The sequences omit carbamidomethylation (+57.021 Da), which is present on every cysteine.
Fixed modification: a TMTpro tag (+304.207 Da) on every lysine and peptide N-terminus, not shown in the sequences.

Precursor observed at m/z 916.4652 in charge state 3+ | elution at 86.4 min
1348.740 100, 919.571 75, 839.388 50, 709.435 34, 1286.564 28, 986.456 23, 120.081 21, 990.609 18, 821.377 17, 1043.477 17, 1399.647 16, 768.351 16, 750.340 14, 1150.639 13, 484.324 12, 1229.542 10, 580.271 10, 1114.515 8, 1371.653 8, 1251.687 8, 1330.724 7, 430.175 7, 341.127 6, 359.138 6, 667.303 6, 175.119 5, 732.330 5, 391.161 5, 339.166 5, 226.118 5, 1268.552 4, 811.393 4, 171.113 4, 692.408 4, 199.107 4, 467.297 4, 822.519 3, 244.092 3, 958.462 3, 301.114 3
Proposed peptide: CDSTAFGADGLPTCAPLPQPVLR
Certainty: 99%
Calculated mass: 2746.3743 Da | Precursor mass error: -0.2 ppm | Cleavages seen: 18 of 22 | Protein match: RCG46046 (Astn1, A6ID38) | Residues: 1013-1035 | Protein's organism: Rattus norvegicus
Fragment annotation: 1348.740 y(12) | 919.571 y(8) | 839.388 b(5) | 709.435 y(6) | 1286.564 b(10) | 986.456 b(6) | 120.081 immonium F | 990.609 y(9) | 821.377 b(5)-H2O | 1043.477 b(7) | 1399.647 b(11) | 768.351 b(4) | 750.340 b(4)-H2O | 1150.639 y(10) | 484.324 y(4) | 1229.542 b(9) | 580.271 b(2) | 1114.515 b(8) | 1371.653 a(11) | 1251.687 y(11) | 1330.724 y(12)-H2O | 430.175 PTCA internal | 341.127 PTC-H2O internal | 359.138 PTC internal | 667.303 b(3) | 175.119 y(1) | 391.161 FGAD internal | 226.118 PQ internal | 1268.552 b(10)-H2O | 811.393 a(5) | 171.113 GL internal | 692.408 y(6)-NH3 | 199.107 PT internal | 467.297 y(4)-NH3 | 822.519 y(7) | 244.092 GAD internal | 958.462 a(6) | 301.114 GADG internal

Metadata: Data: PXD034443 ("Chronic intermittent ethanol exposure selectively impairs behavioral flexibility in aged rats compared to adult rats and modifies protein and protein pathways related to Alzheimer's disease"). The sample material stems from Rattus norvegicus. Sample conditions: material: hippocampus; time: aged (70 weeks old at start); tmt mix: ethanol gavage and water gavage rats; fraction: 23. Digestion enzyme: trypsin. Measurements were performed with Q Exactive HF as the instrument.